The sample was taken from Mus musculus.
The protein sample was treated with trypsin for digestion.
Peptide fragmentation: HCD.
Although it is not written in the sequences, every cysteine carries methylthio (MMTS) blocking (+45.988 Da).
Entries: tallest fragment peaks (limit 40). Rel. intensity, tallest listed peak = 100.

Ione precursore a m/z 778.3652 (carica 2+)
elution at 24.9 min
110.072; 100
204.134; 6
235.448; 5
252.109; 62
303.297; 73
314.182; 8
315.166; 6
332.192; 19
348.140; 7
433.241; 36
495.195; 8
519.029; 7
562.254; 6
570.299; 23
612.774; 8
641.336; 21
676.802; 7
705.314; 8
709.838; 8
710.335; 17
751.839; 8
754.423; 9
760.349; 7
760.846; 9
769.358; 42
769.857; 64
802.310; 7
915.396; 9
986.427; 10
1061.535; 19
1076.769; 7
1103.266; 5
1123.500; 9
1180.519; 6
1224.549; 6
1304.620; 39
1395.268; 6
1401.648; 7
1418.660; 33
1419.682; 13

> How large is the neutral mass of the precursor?
1554.716 Da, obtained as 2 × (m/z − 1.00728).

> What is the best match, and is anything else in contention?
HNNEGSYLAHTQGK
Certainty: high, 99%

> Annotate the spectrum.
  110.072 immonium H
  204.134 y(2)
  252.109 b(2)
  314.182 y(3)-H2O
  315.166 y(3)-NH3
  332.192 y(3)
  348.140 b(3)-H2O
  433.241 y(4)
  495.195 b(4)
  562.254 b(10)²⁺
  570.299 y(5)
  612.774 b(11)²⁺
  641.336 y(6)
  676.802 b(12)²⁺
  705.314 b(13)²⁺
  709.838 y(13)²⁺
  754.423 y(7)
  769.358 p-H2O²⁺
  769.857 p-NH3²⁺
  802.310 b(7)
  915.396 b(8)
  986.427 b(9)
  1061.535 y(10)
  1123.500 b(10)
  1224.549 b(11)
  1304.620 y(12)
  1401.648 y(13)-NH3
  1418.660 y(13)